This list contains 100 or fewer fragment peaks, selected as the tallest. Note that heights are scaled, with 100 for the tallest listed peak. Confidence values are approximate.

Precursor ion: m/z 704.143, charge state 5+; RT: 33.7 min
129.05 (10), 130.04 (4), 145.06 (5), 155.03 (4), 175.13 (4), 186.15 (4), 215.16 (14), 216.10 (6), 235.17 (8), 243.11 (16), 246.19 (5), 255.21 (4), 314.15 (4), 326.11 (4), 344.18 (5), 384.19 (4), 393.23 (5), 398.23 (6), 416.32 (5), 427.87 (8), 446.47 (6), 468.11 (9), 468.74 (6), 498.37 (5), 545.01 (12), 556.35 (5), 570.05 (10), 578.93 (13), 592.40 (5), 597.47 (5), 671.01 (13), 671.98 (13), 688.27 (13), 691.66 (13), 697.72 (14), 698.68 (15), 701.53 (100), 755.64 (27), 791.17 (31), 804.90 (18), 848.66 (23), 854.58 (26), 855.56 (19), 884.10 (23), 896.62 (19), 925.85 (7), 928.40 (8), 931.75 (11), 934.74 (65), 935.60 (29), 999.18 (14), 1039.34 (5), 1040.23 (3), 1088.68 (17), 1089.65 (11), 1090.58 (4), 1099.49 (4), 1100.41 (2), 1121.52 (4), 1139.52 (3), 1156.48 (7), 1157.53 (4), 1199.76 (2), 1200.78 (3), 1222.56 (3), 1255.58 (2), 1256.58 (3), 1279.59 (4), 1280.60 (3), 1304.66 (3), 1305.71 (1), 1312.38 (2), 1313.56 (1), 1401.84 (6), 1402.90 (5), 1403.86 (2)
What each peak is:
m/z 175.13: y1 +R
m/z 416.32: y3 +KL
m/z 854.58: y7
m/z 427.87: y7++
m/z 1088.68: y9 +PH
m/z 545.01: y9++
m/z 1304.66: y11 +SE
m/z 1401.84: y12 +P
m/z 701.53: y12++
m/z 931.75: y18++
m/z 1039.34: y20++ +SQ
m/z 145.06: b2 +GS
m/z 928.40: b10
m/z 1099.49: b12 +GN
m/z 1156.48: b13 +G
m/z 578.93: b13++
m/z 1255.58: b14 +V
m/z 1139.52: b13-NH3
m/z 999.18: b23-H2O++
m/z 855.56: y7 isotope
m/z 1089.65: y9 isotope
m/z 1100.41: b12 isotope
m/z 1157.53: b13 isotope
m/z 1305.71: y11 isotope
m/z 1402.90: y12 isotope
Proposed peptides:
1. GSGFGHNGVDGNGVGQSQAGSGSTPSEPHPVLEKLR (prob. 0.99)
Modifications: none; Calculated monoisotopic mass: 3515.6778 Da; Source protein: YTH domain-containing family protein 2 (YTHDF2, Q9Y5A9); Residues: 358-393; Species: Homo sapiens; Stretches of unproven order: G1-S2, G3-D10, G11-N12, G15-Q16, S17-Q18, A19-T24, S26-E27, P28-H29, P30-E33, K34-L35

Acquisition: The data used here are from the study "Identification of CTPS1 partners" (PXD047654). This sample is of Homo sapiens origin. Experimental condition: strain: HEK293T; material: cells; extract: GFP-Trap immunoprecipitate, on-bead tryptic digest. For digestion, trypsin was used. Peptides were fragmented with HCD and the spectra were recorded on Orbitrap Fusion. Low-resolution MS/MS; allow 0.5 m/z on fragment masses.